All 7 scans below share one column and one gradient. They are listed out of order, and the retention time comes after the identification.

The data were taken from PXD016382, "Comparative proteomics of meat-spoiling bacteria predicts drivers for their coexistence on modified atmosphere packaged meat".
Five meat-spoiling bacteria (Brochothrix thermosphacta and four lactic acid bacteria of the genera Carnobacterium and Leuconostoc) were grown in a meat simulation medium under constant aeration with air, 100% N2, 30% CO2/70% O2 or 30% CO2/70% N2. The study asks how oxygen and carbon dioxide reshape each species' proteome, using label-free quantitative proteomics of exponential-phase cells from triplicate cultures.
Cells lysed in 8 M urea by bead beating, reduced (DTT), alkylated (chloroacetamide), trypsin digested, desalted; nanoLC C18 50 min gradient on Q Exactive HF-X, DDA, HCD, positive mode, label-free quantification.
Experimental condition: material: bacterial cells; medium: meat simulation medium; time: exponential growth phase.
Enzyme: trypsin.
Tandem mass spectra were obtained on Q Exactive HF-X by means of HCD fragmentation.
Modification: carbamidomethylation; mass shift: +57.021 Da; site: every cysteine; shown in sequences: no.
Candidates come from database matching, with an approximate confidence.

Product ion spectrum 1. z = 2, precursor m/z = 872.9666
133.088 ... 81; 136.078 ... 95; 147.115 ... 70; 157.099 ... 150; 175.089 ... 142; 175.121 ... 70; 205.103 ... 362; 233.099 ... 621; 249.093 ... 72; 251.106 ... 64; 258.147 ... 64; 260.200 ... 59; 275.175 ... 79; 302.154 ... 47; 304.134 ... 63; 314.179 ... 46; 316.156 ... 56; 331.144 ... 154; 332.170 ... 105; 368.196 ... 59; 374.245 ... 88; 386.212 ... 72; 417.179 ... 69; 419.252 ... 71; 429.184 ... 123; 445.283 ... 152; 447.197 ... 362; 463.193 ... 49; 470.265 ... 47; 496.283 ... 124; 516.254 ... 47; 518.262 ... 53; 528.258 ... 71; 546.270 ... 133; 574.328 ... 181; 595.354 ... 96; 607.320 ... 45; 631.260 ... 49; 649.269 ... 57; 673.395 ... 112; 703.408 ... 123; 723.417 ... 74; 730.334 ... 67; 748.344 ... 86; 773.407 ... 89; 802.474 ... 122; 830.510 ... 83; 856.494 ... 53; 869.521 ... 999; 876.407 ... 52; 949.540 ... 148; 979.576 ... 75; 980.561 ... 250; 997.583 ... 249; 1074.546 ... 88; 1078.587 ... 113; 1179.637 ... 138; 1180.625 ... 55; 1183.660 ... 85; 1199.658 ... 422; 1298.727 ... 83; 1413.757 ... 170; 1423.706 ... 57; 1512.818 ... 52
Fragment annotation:
y(1): 147.115
a(2): 205.103
b(2): 233.099
y(2)-NH3: 258.147
y(2): 275.175
internal-VW[+15.9949]: 302.154
internal-W[+15.9949]Q: 331.144
b(3): 332.170
y(3): 374.245
b(4)-H2O: 429.184
y(4): 445.283
b(4): 447.197
internal-PVVEA: 496.283
internal-VDVW[+15.9949]: 516.254
b(5)-H2O: 528.258
b(5): 546.270
y(5): 574.328
internal-PVVEAV: 595.354
y(6): 673.395
b(6)-H2O: 730.334
b(6): 748.344
y(8): 869.521
b(7): 876.407
y(9)-H2O: 979.576
y(9)-NH3: 980.561
y(9): 997.583
y(10): 1199.658
y(11): 1298.727
y(12): 1413.757
y(13): 1512.818
Interpretation: TMVDVW[+15.9949]QPVVEAVQK
Est. probability: 99%
Elution time: 55.5 minutes

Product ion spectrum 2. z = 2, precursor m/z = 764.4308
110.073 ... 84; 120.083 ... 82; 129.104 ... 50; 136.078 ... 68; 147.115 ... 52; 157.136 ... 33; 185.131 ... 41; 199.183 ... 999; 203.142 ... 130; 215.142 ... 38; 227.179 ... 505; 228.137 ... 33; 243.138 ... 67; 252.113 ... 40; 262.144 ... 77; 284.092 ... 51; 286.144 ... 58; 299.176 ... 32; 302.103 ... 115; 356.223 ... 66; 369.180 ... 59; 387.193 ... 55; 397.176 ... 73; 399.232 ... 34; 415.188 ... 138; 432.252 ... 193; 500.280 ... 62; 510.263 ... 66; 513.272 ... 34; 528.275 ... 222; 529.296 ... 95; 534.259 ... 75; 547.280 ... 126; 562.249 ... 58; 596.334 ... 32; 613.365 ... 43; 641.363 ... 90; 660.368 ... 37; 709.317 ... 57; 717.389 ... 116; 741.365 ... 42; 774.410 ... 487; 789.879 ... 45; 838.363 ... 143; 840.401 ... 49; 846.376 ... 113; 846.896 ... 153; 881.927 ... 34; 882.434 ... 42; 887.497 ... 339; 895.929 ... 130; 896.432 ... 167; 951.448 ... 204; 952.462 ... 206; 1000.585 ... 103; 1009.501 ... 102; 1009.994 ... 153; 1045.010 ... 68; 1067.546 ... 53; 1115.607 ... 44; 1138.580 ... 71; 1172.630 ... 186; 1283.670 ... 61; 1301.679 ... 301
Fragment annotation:
y(1)-H2O: 129.104
y(1): 147.115
a(2): 199.183
internal-IE-CO: 215.142
b(2): 227.179
internal-LGG: 228.137
internal-IE: 243.138
y(2): 262.144
internal-EGD-H2O: 284.092
internal-GDI: 286.144
internal-EGD: 302.103
b(3): 356.223
internal-GDIL: 399.232
internal-IEGD: 415.188
y(4): 432.252
a(5): 500.280
b(5)-H2O: 510.263
b(5): 528.275
y(5): 547.280
a(6): 613.365
b(6): 641.363
y(6): 660.368
y(7): 717.389
y(8): 774.410
y(9): 887.497
y(10): 1000.585
y(11): 1115.607
y(12): 1172.630
y(13)-H2O: 1283.670
y(13): 1301.679
Interpretation: IIEGDILGGIDGLDK
Est. probability: 99%
Elution time: 57.4 minutes

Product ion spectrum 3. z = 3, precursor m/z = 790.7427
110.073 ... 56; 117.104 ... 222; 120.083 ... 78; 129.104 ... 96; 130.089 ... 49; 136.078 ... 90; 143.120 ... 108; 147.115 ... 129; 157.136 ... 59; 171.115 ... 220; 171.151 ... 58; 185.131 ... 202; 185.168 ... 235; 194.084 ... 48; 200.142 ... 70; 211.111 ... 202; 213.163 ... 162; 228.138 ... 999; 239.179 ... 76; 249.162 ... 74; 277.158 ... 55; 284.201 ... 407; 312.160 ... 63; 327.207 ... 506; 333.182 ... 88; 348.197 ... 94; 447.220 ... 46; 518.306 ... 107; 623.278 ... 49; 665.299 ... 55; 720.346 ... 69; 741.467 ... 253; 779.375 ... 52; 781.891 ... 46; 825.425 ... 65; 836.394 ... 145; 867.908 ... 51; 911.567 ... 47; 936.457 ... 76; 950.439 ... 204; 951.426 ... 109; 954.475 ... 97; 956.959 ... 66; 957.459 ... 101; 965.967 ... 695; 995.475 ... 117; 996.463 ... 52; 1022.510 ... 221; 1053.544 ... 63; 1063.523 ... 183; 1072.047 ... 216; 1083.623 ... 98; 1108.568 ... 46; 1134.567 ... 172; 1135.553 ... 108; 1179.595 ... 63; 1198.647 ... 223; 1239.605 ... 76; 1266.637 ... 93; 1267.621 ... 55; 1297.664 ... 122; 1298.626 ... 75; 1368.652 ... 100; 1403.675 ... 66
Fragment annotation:
immonium H: 110.073
immonium F: 120.083
y(1)-H2O: 129.104
y(1)-NH3: 130.089
y(1): 147.115
internal-AI-CO: 157.136
internal-AI: 185.131
internal-VL-CO: 185.168
a(2): 200.142
b(2)-NH3: 211.111
internal-VL: 213.163
b(2): 228.138
internal-PVD: 312.160
b(3): 327.207
y(3): 333.182
y(4): 447.220
internal-PVDSEH: 665.299
y(6): 720.346
y(15)(2+): 867.908
y(17)-H2O(2+): 956.959
y(17)-NH3(2+): 957.459
y(17)(2+): 965.967
y(8): 995.475
y(18)(2+): 1022.510
y(19)-NH3(2+): 1063.523
y(19)(2+): 1072.047
y(9): 1108.568
y(10): 1179.595
y(11): 1266.637
Interpretation: VQVLPVDSEHSAIFQCLNGEK
Est. probability: 99%
Elution time: 52.1 minutes

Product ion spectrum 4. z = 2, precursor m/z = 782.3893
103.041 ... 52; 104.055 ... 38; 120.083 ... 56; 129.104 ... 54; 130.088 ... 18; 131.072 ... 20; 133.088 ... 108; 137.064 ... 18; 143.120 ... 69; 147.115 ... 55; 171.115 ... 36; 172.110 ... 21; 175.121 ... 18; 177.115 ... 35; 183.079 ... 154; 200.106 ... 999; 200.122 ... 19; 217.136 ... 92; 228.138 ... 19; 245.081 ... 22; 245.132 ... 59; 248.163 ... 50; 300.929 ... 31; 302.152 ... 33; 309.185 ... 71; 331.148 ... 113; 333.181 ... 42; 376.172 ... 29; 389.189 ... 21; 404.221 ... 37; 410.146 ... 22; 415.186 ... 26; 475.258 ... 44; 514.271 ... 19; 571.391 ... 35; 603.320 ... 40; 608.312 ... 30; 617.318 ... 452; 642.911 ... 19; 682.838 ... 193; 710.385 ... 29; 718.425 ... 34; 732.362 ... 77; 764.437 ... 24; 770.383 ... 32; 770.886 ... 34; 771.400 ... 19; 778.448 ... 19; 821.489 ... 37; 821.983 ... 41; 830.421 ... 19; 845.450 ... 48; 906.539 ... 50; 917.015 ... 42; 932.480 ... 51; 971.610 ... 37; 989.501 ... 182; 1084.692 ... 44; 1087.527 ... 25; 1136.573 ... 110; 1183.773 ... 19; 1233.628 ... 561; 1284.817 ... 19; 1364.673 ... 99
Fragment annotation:
immonium M: 104.055
immonium F: 120.083
y(1)-H2O: 129.104
y(1)-NH3: 130.088
y(1): 147.115
a(2): 172.110
b(2)-NH3: 183.079
b(2): 200.106
internal-PF-CO: 217.136
internal-PF: 245.132
internal-PFG: 302.152
b(3): 331.148
y(3): 333.181
internal-MPF: 376.172
internal-PFGS: 389.189
y(4): 404.221
y(5): 475.258
y(6): 603.320
y(12)-H2O(2+): 608.312
y(12)(2+): 617.318
y(13)(2+): 682.838
y(7): 732.362
y(8): 845.450
y(9): 932.480
y(10): 989.501
y(11): 1136.573
y(12): 1233.628
y(13): 1364.673
Interpretation: AQMPFGSIEQAAGEK
Est. probability: 99%
Elution time: 48.5 minutes

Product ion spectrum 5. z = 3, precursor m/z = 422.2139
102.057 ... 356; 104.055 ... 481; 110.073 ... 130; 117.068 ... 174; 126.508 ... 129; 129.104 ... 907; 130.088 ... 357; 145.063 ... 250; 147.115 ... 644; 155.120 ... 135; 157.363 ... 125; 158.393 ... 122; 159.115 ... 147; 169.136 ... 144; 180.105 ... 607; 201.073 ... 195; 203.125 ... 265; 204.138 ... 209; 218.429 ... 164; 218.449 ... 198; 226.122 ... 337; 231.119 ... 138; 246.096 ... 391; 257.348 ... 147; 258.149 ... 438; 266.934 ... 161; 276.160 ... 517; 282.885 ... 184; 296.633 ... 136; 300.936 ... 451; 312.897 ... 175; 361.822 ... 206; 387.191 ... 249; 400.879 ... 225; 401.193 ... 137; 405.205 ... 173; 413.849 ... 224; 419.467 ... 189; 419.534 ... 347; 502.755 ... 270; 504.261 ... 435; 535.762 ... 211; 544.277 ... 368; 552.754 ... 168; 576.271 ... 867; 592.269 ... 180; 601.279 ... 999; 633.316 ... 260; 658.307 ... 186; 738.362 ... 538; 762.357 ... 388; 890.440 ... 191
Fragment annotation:
immonium E: 102.057
immonium M: 104.055
y(1)-H2O: 129.104
y(1)-NH3: 130.088
y(1): 147.115
y(2)-H2O: 258.149
y(2): 276.160
y(3)-H2O: 387.191
prec-CH4SO(3+): 400.879
y(3): 405.205
y(8)(2+): 502.755
y(4): 504.261
y(9)-CH4SO(2+): 544.277
y(9)(2+): 576.271
y(5): 633.316
y(6): 762.357
y(7): 890.440
Interpretation: LM[+15.9949]NKEEVEEK
Est. probability: 99%
Elution time: 22.8 minutes

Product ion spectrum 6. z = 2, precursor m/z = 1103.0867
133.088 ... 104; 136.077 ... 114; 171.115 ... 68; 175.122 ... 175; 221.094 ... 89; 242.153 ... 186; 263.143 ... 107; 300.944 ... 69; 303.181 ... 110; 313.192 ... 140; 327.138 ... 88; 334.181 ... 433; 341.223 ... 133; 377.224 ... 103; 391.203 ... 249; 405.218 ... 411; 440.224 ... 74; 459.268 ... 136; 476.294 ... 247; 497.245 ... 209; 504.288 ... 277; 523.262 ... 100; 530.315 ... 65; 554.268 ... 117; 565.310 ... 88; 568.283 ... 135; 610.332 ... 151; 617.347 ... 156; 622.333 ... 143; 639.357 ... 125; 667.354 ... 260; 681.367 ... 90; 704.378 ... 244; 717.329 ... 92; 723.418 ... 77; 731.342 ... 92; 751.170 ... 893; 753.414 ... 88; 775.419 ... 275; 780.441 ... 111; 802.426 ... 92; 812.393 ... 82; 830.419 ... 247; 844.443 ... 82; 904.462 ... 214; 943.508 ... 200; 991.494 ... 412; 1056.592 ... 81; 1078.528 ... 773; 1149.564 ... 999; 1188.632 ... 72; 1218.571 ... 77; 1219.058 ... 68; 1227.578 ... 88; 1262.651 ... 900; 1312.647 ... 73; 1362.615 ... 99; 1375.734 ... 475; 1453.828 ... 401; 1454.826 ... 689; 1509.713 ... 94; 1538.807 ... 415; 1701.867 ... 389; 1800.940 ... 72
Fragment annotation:
immonium Y: 136.077
internal-GI: 171.115
y(1): 175.122
b(2): 221.094
internal-LQ: 242.153
internal-VY: 263.143
y(2): 303.181
internal-YY: 327.138
b(3): 334.181
internal-GIAV: 341.223
a(4): 377.224
b(4): 405.218
internal-YYI: 440.224
a(5): 476.294
internal-AVYY: 497.245
b(5): 504.288
y(4): 530.315
y(5): 617.347
a(6): 639.357
b(6): 667.354
y(6): 704.378
y(7): 775.419
a(7): 802.426
b(7): 830.419
y(8): 904.462
b(8): 943.508
y(9): 991.494
b(9): 1056.592
y(10): 1078.528
y(11): 1149.564
y(12): 1262.651
y(13): 1375.734
y(14): 1538.807
y(15): 1701.867
y(16): 1800.940
Interpretation: YGIAVYYIIASSEASSNLQR
Est. probability: 90%
Elution time: 61.5 minutes

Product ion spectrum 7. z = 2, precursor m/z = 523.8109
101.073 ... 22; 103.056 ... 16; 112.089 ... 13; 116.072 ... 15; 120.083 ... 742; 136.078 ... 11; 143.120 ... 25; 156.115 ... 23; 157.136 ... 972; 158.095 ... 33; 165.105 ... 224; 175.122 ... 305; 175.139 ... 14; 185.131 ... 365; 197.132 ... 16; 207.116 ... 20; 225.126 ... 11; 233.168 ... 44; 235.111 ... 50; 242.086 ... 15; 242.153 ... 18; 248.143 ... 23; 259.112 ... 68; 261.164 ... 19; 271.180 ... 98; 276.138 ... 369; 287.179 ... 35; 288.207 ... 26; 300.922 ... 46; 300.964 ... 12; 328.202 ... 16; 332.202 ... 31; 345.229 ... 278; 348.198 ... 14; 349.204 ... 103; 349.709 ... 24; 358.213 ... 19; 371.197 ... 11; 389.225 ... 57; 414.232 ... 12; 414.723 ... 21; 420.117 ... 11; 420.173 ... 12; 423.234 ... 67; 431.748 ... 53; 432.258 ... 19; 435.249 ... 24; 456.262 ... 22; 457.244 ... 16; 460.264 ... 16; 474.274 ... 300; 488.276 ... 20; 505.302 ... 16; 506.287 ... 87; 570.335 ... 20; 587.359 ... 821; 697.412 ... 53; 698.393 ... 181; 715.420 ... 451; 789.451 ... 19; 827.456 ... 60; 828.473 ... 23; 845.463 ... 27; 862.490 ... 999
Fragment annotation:
immonium Q: 101.073
immonium R-NH3: 112.089
immonium F: 120.083
a(2): 157.136
y(1)-NH3: 158.095
y(1): 175.122
b(2): 185.131
internal-IF-CO: 233.168
internal-QL: 242.153
internal-FQ-CO: 248.143
internal-IF: 261.164
y(2)-NH3: 271.180
internal-FQ: 276.138
y(2): 288.207
y(3)-NH3: 328.202
b(3): 332.202
y(3): 345.229
y(6)(2+): 358.213
internal-QLE: 371.197
internal-IFQ: 389.225
y(7)-NH3(2+): 423.234
y(7)(2+): 431.748
y(4)-H2O: 456.262
y(4)-NH3: 457.244
b(4): 460.264
y(4): 474.274
y(5)-NH3: 570.335
y(5): 587.359
y(6)-H2O: 697.412
y(6)-NH3: 698.393
y(6): 715.420
y(7)-NH3: 845.463
y(7): 862.490
Interpretation: AIFQLEGLR
Est. probability: 99%
Elution time: 53.3 minutes